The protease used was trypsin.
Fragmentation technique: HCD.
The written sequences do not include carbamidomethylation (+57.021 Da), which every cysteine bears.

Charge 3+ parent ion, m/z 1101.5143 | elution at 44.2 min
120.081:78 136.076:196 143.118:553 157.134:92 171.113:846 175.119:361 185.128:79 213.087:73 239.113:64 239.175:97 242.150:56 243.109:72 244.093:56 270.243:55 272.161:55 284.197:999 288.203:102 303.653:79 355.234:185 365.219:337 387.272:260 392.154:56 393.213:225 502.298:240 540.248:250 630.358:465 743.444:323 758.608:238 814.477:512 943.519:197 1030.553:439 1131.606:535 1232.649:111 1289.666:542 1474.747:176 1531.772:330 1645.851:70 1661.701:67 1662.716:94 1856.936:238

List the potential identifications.
AVLASM(+15.99)DNENM(+15.99)HTPDIGGQGTTSEAIQDVIR
How sure: 99%

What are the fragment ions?
143.118 a2; 157.134 internal-LA-CO; 171.113 b2; 175.119 y1; 185.128 internal-LA; 213.087 internal-PD; 239.113 internal-HT; 242.150 internal-IQ; 243.109 internal-GGQ; 244.093 internal-NE; 272.161 internal-LAS; 284.197 b3; 288.203 y2; 355.234 b4; 387.272 y3; 502.298 y4; 630.358 y5; 743.444 y6; 814.477 y7; 943.519 y8; 1030.553 y9; 1131.606 y10; 1232.649 y11; 1289.666 y12; 1474.747 y14; 1531.772 y15; 1856.936 y18